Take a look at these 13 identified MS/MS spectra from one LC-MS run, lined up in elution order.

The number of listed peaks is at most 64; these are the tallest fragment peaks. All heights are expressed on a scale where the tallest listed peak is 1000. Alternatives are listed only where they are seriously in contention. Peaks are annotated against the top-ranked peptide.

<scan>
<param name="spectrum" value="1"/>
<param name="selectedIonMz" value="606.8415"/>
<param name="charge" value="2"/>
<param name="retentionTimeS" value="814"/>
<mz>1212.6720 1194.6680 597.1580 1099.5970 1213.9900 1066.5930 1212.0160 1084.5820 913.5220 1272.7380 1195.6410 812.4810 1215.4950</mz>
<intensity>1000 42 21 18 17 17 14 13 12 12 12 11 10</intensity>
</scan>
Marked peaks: 812.48 = y7; 913.52 = y8; 1066.59 = b10; 1099.60 = y10; 1212.67 = precursor
Putative IDs: {"LGETTGHRTLK": 0.90}
Mass error: +5.1 ppm

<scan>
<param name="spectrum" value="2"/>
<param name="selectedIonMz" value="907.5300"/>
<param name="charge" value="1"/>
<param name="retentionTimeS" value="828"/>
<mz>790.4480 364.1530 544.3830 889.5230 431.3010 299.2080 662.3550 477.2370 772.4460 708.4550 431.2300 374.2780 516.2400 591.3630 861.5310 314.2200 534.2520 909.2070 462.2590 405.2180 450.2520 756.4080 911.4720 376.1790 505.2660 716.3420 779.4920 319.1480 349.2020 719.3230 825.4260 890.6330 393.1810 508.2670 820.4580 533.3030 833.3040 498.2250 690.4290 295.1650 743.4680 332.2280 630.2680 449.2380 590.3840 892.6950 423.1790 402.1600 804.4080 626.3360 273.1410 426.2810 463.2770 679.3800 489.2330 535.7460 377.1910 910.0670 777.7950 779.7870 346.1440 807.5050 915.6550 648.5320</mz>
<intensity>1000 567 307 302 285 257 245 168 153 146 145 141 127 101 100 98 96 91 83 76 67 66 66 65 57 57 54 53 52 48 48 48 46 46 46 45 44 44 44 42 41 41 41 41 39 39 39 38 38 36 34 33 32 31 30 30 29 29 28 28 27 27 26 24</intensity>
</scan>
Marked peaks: 299.21 = internal LGK; 314.22 = internal GKK; 364.15 = b3; 374.28 = y3; 405.22 = internal AYLG; 431.30 = y4; 449.24 = a4; 477.24 = b4; 516.24 = b5-H2O; 534.25 = b5; 544.38 = y5; 662.36 = b6; 690.43 = y6-NH3; 772.45 = b7-H2O; 790.45 = b7; 889.52 = precursor-H2O
Putative IDs: {"EAYLGKKV": 0.99}
Mass error: +5.8 ppm

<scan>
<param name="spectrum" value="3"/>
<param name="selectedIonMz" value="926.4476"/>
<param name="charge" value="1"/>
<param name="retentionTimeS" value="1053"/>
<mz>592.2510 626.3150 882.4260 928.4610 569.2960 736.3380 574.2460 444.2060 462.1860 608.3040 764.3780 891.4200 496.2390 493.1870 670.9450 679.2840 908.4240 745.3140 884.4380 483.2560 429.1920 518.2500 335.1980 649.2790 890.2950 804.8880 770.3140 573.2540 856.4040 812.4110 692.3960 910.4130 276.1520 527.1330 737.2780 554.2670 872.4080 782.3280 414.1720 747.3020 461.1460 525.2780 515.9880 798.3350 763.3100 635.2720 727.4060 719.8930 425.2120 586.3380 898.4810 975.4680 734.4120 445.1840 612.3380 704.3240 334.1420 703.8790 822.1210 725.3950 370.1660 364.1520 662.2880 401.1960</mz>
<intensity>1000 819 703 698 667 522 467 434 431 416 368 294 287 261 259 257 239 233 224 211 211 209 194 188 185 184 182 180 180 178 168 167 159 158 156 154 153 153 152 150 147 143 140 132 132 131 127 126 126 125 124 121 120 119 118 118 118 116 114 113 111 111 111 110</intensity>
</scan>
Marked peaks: 429.19 = internal HGSF; 445.18 = b4; 569.30 = y5; 574.25 = b5-H2O; 592.25 = b5; 608.30 = y6-H2O; 626.32 = y6; 679.28 = b6; 908.42 = precursor-H2O
Putative IDs: {"YHGSFSTK": 0.99}
Mass error: +11.8 ppm

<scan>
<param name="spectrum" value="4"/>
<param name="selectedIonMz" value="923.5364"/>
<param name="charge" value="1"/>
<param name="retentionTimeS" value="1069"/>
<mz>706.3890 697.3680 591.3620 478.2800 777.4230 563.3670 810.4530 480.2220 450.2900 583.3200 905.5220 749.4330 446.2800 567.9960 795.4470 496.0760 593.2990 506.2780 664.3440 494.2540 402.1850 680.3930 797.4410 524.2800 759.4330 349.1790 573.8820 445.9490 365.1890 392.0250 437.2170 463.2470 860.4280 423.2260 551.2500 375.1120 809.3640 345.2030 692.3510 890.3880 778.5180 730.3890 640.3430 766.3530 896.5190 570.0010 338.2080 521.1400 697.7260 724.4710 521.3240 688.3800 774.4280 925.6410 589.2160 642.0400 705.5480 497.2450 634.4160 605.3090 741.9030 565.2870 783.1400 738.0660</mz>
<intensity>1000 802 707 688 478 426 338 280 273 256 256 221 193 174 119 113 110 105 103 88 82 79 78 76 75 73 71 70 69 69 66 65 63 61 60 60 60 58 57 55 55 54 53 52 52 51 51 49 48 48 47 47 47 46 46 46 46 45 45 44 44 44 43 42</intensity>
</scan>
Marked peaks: 365.19 = internal LGGH; 437.22 = internal HLDA; 450.29 = a5; 478.28 = b5; 563.37 = a6; 583.32 = y5; 591.36 = b6; 640.34 = y6; 688.38 = b7-H2O; 697.37 = y7; 706.39 = b7; 749.43 = a8; 777.42 = b8; 810.45 = y8; 905.52 = precursor-H2O
Putative IDs: {"ILGGHLDAK": 0.99}
Mass error: +6.0 ppm

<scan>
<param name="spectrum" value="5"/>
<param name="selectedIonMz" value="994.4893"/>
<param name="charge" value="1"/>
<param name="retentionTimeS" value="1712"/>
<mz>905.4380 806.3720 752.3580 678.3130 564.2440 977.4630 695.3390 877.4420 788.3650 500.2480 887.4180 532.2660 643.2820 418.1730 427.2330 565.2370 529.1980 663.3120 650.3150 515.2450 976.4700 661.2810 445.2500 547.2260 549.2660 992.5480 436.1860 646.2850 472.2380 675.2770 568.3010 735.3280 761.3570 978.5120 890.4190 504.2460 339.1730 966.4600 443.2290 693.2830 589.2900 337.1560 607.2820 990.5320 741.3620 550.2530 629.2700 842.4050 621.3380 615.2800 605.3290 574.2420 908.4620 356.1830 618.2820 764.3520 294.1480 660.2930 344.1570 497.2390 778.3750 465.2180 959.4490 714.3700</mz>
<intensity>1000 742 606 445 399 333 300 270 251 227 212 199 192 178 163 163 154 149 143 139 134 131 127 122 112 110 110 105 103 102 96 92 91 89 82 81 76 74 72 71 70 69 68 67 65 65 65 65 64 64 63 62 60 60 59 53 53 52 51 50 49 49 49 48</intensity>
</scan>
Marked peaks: 344.16 = internal SQQ; 427.23 = y4-H2O; 436.19 = internal YGSQ; 443.23 = internal SQQV; 515.25 = y5-NH3; 532.27 = y5; 550.25 = b5; 589.29 = y6; 650.32 = a6; 660.29 = b6-H2O; 661.28 = b6-NH3; 678.31 = b6; 735.33 = y7-NH3; 752.36 = y7; 778.38 = a7; 788.37 = b7-H2O; 806.37 = b7; 877.44 = a8; 887.42 = b8-H2O; 905.44 = b8; 976.47 = precursor-H2O; 977.46 = precursor-NH3
Putative IDs: {"LEYGSQQVA": 0.99}
Mass error: +5.3 ppm

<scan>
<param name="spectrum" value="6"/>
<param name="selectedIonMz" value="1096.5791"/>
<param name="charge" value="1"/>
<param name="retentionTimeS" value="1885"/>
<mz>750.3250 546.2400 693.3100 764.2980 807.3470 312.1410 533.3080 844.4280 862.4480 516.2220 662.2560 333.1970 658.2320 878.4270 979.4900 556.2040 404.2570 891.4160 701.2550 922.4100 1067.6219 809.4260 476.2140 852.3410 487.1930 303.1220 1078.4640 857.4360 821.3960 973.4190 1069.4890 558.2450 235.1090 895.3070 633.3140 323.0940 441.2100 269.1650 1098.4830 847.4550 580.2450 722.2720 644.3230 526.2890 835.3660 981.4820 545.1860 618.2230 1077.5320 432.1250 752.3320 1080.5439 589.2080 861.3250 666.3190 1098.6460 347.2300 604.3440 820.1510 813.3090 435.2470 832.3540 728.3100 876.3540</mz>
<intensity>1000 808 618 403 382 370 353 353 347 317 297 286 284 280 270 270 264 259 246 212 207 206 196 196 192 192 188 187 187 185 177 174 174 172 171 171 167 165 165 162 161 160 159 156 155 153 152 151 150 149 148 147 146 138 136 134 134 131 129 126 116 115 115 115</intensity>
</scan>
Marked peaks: 333.20 = internal FGK; 347.23 = y3; 404.26 = y4; 533.31 = y5-H2O; 546.24 = b4; 693.31 = b5; 750.33 = b6; 878.43 = b7
Putative IDs: {"WMIDFGKTV": 0.90}
Mass error: +26.9 ppm

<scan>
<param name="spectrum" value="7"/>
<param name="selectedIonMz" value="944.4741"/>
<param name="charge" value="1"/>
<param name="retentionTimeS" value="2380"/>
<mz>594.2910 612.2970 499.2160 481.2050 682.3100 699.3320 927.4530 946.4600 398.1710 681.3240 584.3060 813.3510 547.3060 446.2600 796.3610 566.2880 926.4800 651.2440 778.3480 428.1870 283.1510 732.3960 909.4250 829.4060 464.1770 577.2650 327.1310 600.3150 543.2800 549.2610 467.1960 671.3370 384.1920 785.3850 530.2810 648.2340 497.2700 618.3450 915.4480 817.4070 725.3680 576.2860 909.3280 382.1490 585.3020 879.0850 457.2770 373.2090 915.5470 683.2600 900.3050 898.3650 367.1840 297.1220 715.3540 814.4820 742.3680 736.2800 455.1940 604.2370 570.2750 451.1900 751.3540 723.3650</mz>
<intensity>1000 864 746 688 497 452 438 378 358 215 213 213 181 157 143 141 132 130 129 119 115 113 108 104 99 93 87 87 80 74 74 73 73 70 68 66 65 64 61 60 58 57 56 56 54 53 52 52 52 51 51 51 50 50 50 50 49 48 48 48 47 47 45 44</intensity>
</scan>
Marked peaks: 327.13 = b3; 373.21 = internal ATIS; 384.19 = internal PNAT; 398.17 = b4; 446.26 = y4; 481.21 = b5-H2O; 497.27 = internal PNATI; 499.22 = b5; 530.28 = y5-NH3; 547.31 = y5; 584.31 = a6; 585.30 = a6 iso1; 594.29 = b6-H2O; 612.30 = b6; 618.35 = y6; 671.34 = a7; 681.32 = b7-H2O; 682.31 = b7-NH3; 699.33 = b7; 715.35 = y7-NH3; 732.40 = y7; 796.36 = b8-NH3; 927.45 = precursor-NH3
Putative IDs: {"DPNATISNI": 0.99}
Mass error: +6.1 ppm

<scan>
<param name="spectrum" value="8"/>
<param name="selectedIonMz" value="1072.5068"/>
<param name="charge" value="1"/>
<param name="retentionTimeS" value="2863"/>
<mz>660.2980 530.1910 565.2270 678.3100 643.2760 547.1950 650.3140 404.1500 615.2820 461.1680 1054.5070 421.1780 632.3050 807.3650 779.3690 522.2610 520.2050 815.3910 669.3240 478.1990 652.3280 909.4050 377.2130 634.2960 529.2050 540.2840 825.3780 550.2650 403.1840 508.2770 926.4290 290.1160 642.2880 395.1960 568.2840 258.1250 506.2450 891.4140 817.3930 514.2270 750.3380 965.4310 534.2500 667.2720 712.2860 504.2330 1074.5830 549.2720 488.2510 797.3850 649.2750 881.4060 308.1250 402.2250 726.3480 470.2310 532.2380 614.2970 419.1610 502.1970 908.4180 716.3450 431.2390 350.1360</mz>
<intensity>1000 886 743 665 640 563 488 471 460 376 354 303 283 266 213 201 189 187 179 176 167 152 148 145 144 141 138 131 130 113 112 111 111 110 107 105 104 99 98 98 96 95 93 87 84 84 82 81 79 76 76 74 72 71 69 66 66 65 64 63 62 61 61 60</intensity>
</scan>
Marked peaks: 290.12 = internal YGS-H2O; 308.13 = internal YGS; 350.14 = internal EYG; 395.20 = y4; 421.18 = b3; 478.20 = b4; 508.28 = y5; 565.23 = b5; 650.31 = a6; 652.33 = y7; 660.30 = b6-H2O; 678.31 = b6; 797.39 = y8-H2O; 807.37 = b7-H2O; 815.39 = y8; 825.38 = b7; 908.42 = b8-H2O; 909.41 = b8-NH3; 926.43 = b8; 965.43 = b9-H2O; 1054.51 = precursor-H2O
Putative IDs: {"QEYGSIFTGA": 0.99}
Mass error: +11.4 ppm

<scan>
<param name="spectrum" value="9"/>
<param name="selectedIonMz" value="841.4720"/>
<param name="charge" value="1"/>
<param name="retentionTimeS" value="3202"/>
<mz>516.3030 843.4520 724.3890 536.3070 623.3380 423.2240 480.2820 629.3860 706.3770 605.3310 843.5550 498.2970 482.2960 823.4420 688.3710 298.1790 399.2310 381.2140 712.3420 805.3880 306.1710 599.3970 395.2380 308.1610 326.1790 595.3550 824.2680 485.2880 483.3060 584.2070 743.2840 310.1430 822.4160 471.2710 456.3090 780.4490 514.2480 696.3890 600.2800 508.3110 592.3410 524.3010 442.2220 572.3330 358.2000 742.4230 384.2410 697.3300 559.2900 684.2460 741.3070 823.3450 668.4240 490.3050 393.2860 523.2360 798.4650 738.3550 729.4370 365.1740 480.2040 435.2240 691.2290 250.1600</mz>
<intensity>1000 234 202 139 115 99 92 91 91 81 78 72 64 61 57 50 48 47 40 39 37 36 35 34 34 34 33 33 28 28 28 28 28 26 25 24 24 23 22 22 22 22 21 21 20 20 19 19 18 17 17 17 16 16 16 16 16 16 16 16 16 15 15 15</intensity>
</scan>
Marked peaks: 298.18 = a3; 306.17 = y3; 423.22 = b4; 498.30 = y5-H2O; 508.31 = a5; 516.30 = y5; 536.31 = b5; 605.33 = b6-H2O; 623.34 = b6; 629.39 = y6; 696.39 = a7; 706.38 = b7-H2O; 724.39 = b7
Putative IDs: {"DPLPISTV": 0.99}
Mass error: +6.5 ppm

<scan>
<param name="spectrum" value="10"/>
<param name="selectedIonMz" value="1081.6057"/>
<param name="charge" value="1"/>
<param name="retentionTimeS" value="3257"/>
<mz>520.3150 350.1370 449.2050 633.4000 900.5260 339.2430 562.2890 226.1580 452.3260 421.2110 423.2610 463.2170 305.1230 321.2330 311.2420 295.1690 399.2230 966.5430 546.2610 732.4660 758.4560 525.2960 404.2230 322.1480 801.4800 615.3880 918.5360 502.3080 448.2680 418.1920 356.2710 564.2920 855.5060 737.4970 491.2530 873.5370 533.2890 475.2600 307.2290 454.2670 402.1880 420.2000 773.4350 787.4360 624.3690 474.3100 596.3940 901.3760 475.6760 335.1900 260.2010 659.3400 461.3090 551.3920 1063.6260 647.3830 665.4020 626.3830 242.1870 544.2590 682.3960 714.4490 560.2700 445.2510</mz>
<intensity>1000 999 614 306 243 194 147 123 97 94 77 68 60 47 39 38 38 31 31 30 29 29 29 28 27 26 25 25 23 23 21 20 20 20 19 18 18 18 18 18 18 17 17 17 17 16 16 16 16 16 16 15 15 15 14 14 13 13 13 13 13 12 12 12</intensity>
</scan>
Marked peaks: 226.16 = internal PK; 242.19 = internal KL; 295.17 = y2; 339.24 = internal LPK; 350.14 = b3; 421.21 = a4; 423.26 = y3; 449.21 = b4; 452.33 = internal LPKL; 502.31 = y4-H2O; 520.32 = y4; 562.29 = b5; 633.40 = y5; 659.34 = b6; 732.47 = y6; 787.44 = b7; 900.53 = b8
Putative IDs: {"DAYVLPKLY": 0.99}
Mass error: +11.9 ppm

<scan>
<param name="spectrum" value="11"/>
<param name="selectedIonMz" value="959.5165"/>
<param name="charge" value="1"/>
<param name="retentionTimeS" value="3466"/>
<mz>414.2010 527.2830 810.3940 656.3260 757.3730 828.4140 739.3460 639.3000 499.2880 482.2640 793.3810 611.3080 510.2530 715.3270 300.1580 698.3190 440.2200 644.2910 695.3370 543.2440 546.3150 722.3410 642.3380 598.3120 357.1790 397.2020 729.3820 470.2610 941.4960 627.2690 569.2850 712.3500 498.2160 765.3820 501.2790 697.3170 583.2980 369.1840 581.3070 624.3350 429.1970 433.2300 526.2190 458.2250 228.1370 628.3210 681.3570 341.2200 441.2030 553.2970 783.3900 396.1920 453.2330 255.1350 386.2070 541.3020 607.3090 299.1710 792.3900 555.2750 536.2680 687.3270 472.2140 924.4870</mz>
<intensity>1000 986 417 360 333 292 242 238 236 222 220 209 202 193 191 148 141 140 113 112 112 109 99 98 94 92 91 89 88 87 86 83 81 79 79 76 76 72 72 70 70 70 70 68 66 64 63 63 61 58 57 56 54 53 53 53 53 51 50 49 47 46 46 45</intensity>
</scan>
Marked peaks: 228.14 = internal LN; 299.17 = internal ALN; 300.16 = b3; 341.22 = internal LNI; 357.18 = internal NIE; 386.21 = a4; 396.19 = b4-H2O; 414.20 = b4; 433.23 = y4; 458.23 = internal NIET; 470.26 = internal LNIE; 499.29 = a5; 510.25 = b5-NH3; 527.28 = b5; 546.32 = y5; 639.30 = b6-NH3; 656.33 = b6; 729.38 = a7; 757.37 = b7; 810.39 = b8-H2O; 828.41 = b8; 941.50 = precursor-H2O
Putative IDs: {"DALNIETAI": 0.99}
Mass error: +12.6 ppm

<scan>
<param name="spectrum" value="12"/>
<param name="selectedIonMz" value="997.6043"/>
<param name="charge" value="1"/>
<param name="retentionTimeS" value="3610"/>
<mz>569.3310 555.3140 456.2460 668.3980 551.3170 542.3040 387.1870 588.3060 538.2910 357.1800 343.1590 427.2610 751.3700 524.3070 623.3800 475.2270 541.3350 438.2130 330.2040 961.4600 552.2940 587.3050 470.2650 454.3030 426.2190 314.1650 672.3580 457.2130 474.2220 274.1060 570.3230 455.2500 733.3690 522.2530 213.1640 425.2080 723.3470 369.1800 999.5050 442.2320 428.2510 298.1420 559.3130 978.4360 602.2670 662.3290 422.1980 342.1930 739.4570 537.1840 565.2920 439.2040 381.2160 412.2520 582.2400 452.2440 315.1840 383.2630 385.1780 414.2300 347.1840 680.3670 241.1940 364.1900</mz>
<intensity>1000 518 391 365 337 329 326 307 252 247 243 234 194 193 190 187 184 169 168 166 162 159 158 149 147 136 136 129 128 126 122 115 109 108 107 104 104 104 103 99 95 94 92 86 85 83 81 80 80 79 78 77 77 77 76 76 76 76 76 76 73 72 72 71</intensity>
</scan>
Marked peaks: 213.16 = b2; 330.20 = y3; 343.16 = internal QDV; 357.18 = internal IQD; 454.30 = b4; 456.25 = internal IQDV; 470.27 = internal LIQD; 541.34 = a5; 551.32 = b5-H2O; 569.33 = b5; 668.40 = b6; 672.36 = y6
Putative IDs: {"VLIQDVPTL": 0.99}
Mass error: +11.5 ppm

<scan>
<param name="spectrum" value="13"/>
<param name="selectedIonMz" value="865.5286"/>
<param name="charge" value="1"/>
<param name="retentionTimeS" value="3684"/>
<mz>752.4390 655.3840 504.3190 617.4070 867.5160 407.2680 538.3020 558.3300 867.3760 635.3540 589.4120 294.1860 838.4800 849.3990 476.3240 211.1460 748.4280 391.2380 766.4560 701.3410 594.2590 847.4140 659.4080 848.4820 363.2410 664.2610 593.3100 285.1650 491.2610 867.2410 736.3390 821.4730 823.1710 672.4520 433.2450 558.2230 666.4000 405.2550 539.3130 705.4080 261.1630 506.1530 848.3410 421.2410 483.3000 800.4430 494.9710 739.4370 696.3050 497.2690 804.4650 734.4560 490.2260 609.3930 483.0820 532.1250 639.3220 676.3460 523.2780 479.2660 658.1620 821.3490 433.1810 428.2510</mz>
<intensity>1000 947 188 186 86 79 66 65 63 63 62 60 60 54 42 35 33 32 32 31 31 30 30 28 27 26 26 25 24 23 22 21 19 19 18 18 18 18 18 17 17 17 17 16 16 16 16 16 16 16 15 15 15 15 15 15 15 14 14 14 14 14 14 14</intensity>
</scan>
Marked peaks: 211.15 = b2; 294.19 = internal PPV; 391.24 = internal PPPV; 405.26 = b4; 407.27 = internal PPVI; 476.32 = a5; 504.32 = b5; 538.30 = internal PPVIM; 539.31 = internal PPVIM iso1; 558.33 = y5; 589.41 = a6; 617.41 = b6; 635.35 = internal PPPVIM; 655.38 = y6; 748.43 = b7; 752.44 = y7; 848.48 = precursor-NH3
Putative IDs: {"IPPPVIMV": 0.98}
Mass error: +8.1 ppm

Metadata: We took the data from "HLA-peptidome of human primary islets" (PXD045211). The sample was prepared from Homo sapiens. Digestion: none; peptides measured without protease treatment. Spectra from timsTOF SCP.